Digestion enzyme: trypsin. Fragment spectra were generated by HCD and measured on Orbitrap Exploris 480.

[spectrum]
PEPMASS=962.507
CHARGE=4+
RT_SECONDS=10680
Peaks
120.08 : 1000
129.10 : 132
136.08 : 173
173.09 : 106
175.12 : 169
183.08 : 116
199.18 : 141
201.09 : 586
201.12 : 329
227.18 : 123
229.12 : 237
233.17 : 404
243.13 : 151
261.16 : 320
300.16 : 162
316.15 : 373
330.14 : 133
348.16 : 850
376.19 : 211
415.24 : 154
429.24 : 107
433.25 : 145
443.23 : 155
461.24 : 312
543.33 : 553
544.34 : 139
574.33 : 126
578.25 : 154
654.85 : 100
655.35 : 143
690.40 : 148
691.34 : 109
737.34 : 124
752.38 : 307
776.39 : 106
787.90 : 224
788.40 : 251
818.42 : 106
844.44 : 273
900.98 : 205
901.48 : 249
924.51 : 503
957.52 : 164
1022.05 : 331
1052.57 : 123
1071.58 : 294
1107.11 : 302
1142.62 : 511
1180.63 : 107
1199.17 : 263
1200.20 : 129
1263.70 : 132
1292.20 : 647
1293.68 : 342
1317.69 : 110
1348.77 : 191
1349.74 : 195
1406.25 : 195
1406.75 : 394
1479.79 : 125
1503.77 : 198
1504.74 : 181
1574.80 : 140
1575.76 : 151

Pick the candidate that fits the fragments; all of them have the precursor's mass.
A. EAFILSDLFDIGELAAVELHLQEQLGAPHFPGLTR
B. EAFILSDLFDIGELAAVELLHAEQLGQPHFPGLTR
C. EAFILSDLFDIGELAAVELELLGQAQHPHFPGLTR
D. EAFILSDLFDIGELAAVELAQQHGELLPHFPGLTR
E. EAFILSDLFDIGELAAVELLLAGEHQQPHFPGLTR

Final answer: E, EAFILSDLFDIGELAAVELLLAGEHQQPHFPGLTR. For the b and y ions, the match counts are 21 for A, 22 for B, 20 for C, 20 for D and 28 for E.

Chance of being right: 99%
Peak annotations: 120.08 -> immonium F | 348.16 -> b3 | 1292.20 -> y24++ | 201.09 -> b2 | 543.33 -> y5 | 1142.62 -> y21++ | 924.51 -> y8 | 233.17 -> internal-FI-CO | 1406.75 -> y26++ iso1 | 316.15 -> internal-LSD | 1022.05 -> y18++ | 201.12 -> internal-LS | 261.16 -> internal-FI | 461.24 -> b4 | 752.38 -> y13++ | 1107.11 -> y20++ | 1071.58 -> y19++ | 844.44 -> y15++ | 1199.17 -> y22++ | 788.40 -> y14++ iso1 | 901.48 -> y16++ iso1 | 229.12 -> internal-DL | 787.90 -> y14++ | 376.19 -> internal-DLF | 900.98 -> y16++ | 1503.77 -> y13 | 1406.25 -> y26++ | 175.12 -> y1 | 957.52 -> y17++ | 300.16 -> internal-IGE | 443.23 -> b4-H2O | 415.24 -> internal-FPGL | 243.13 -> internal-EL | 690.40 -> y6 | 433.25 -> a4 | 199.18 -> internal-IL-CO | 1574.80 -> y14 | 330.14 -> b3-H2O | 1263.70 -> y23++ | 574.33 -> b5 | 1479.79 -> y27++ | 1052.57 -> y9 | 227.18 -> internal-IL | 183.08 -> b2-H2O | 1317.69 -> y11 | 1180.63 -> y10 | 429.24 -> internal-ILSD | 776.39 -> b7 | 173.09 -> a2